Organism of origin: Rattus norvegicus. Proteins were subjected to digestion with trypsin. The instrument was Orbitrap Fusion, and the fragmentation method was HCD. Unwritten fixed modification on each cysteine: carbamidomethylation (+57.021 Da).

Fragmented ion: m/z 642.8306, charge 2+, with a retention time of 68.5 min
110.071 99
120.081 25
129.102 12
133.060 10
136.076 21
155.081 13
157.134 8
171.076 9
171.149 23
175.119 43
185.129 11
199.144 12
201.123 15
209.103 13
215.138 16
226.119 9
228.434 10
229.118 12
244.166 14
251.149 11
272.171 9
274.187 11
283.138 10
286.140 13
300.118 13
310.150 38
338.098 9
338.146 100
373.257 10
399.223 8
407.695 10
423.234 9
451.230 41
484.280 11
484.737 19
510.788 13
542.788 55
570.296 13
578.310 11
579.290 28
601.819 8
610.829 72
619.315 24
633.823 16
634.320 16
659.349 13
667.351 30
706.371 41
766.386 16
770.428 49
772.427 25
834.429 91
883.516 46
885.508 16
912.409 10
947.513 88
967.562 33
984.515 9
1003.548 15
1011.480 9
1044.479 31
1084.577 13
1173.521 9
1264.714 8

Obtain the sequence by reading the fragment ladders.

The precursor sits at m/z 642.8306 with charge 2+, so the neutral mass is 1283.647 Da.

y ions, from the C-terminus, starting at water plus a proton (19.018):
y1 175.119: +156.101 = R
y2 274.187: +99.068 = V
y3 373.257: +99.070 = V
y5 706.371: +333.114 = possibly M(+15.99) + W
y6 834.429: +128.058 = Q
y7 947.513: +113.084 = L/I
y8 1084.577: +137.064 = H
Spacing between the final y ion and MH+: 200.08 = possibly A + E

The b series is read from the N-terminus and starts from a proton (1.007):
b(n) 338.146: +337.139 = an unread stretch
b(n) 451.230: +113.084 = L/I
b(n) 579.290: +128.060 = Q
b(n) 912.409: +333.119 = possibly M(+15.99) + W
b(n) 1011.480: +99.071 = V
MH+ - H2O - last b ion: 255.16 = possibly R + V

What the steps support is [200.08]HLQ[333.119]VVR; they leave the rest open. Mass does not tell L from I, so L stands for either.

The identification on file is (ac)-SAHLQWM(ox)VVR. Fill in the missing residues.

(ac)-SA accounts for the 200.08 gap (calc. 200.080).
WM(ox) accounts for the 333.119 gap (calc. 333.115).
Calculated mass 1283.644 Da; observed 1283.647 Da.

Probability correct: 99%
What each peak is: y1 (175.12) | y2 (274.19) | y3 (373.26) | y5 (706.37) | y6 (834.43) | y7 (947.51) | y8 (1084.58) | y8++ (542.79) | y9++ (578.31) | b3 (338.15) | b4 (451.23) | b5 (579.29) | b7 (912.41) | b8 (1011.48) | y6-CH4SO (770.43) | y7-CH4SO (883.52) | y8-CH4SO++ (510.79) | a3 (310.15) | a4 (423.23) | prec-CH4SO++ (610.83) | prec-H2O++ (633.82) | prec-NH3++ (634.32) | int VV-CO (171.15) | int VV (199.14) | int AH (209.10) | int HL (251.15) | imm. H (110.07)